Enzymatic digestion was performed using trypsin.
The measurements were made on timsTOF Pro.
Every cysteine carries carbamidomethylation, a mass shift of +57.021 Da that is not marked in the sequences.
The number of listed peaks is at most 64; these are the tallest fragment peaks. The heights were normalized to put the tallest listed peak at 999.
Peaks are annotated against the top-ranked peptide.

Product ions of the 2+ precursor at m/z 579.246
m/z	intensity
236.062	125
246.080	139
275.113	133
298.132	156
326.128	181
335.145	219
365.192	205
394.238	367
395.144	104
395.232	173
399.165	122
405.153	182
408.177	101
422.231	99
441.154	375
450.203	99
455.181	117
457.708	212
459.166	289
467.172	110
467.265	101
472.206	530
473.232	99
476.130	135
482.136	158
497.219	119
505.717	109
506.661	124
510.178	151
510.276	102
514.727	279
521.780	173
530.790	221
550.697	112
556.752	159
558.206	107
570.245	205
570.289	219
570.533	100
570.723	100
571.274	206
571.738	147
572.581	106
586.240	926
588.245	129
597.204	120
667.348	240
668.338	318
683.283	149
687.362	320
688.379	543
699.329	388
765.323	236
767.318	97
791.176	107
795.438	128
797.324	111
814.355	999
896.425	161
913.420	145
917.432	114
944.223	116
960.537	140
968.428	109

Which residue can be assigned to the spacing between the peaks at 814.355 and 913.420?
It works out to 99.065, which fits valine (V) (residue mass 99.068).

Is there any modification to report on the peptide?
None to report.

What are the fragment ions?
y2 +CR at 335.145, y3 +H at 472.206, y4 +N at 586.240, y5 +L at 699.329, y6 +D at 814.355, y7 +V at 913.420, y8(2+) +D at 514.727, b4 at 459.166, y3-NH3 at 455.181, y6-NH3 at 797.324, y6-NH3(2+) at 399.165, y8-H2O(2+) at 505.717, b3-H2O at 326.128, b4-H2O at 441.154, parent-H2O(2+) at 570.245, int LNH at 365.192

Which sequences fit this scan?
EDVDLNHCR
Conf.: very high, 99%

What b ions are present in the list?
b4.